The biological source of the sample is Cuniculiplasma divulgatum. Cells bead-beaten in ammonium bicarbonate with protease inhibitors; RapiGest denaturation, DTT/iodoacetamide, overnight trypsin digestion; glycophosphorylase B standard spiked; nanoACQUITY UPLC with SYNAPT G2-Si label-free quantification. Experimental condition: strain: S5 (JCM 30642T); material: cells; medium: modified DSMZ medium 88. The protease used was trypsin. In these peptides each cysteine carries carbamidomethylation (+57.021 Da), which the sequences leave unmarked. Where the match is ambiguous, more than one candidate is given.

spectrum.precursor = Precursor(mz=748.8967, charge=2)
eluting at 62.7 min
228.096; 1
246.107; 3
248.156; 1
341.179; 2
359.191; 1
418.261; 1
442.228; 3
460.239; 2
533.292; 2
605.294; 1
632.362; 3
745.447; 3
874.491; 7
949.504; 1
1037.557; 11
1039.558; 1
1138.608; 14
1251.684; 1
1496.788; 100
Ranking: {"SGTLTYEIVDAVTK": "99%"}
PTMs: none; Calculated monoisotopic mass: 1495.7770 Da; Precursor mass error: +1.2 ppm; Explained intensity: 99%; Bond coverage: 9 of 13; Measured neutral mass: 1495.779 Da; Residues whose order the peaks leave open: S1-T3, A11-V12, T13-K14
Matched peaks: 228.096 -> b3-H2O; 246.107 -> b3; 248.156 -> y2; 341.179 -> b4-H2O; 359.191 -> b4; 418.261 -> y4; 442.228 -> b5-H2O; 460.239 -> b5; 533.292 -> y5; 605.294 -> b6-H2O; 632.362 -> y6; 745.447 -> y7; 874.491 -> y8; 1037.557 -> y9; 1138.608 -> y10; 1251.684 -> y11; 1496.788 -> prec